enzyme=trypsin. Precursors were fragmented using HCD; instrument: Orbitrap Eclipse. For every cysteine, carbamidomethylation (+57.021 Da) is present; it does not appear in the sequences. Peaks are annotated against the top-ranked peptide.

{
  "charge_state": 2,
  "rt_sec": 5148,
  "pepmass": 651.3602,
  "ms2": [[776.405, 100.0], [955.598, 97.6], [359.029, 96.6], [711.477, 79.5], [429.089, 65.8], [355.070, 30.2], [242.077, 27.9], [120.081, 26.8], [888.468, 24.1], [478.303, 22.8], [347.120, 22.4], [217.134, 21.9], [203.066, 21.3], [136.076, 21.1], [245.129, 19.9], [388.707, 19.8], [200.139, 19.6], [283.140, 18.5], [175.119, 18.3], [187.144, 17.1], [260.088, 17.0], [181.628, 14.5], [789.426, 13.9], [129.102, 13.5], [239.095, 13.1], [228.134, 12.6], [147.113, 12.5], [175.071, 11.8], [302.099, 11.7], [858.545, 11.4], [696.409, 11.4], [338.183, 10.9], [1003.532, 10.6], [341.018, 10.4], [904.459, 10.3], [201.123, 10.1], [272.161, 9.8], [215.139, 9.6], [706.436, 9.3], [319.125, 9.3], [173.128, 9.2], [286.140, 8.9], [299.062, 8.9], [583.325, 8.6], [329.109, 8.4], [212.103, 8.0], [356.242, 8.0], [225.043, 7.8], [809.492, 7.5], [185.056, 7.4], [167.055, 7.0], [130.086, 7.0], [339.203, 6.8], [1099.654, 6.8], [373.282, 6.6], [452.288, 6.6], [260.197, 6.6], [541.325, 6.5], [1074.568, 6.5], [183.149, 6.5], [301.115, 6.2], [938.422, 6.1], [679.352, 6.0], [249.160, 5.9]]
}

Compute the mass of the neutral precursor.
1300.706 Da [(m/z − 1.00728) × 2].

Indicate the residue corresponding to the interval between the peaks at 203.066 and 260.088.
The distance between the peaks is 57.022, which fits the residue mass of glycine (G), 57.021.

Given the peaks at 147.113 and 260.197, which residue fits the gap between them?
It works out to 113.084, which fits leucine or isoleucine (L/I) (residue mass 113.084).

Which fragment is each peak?
y1 +K 147.11, y2 +L 260.20, y3 +I 373.28, y7 711.48, y7++ 356.24, y8 +F 858.55, y9 +P 955.60, y9++ 478.30, y11 +GS 1099.65, b2 +DS 203.07, b3 +G 260.09, b4 +S 347.12, y1-H2O 129.10, y1-NH3 130.09, y11-H2O++ 541.33, b2-H2O 185.06, b3-H2O 242.08, b4-H2O 329.11, a2 175.07, a4 319.13, int. PAAV 339.20, int. PAAVI 452.29, int. PFPAAV 583.33, immonium F 120.08

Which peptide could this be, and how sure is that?
DSGSPFPAAVILK, 0.99
Likely co-fragmented peptide: NLEGYVGFANLPNQVYR [z=3] - y1 175.12, b2 228.13, y2 338.18, y5 679.35, y6 776.41, y8 1003.53, y9 1074.57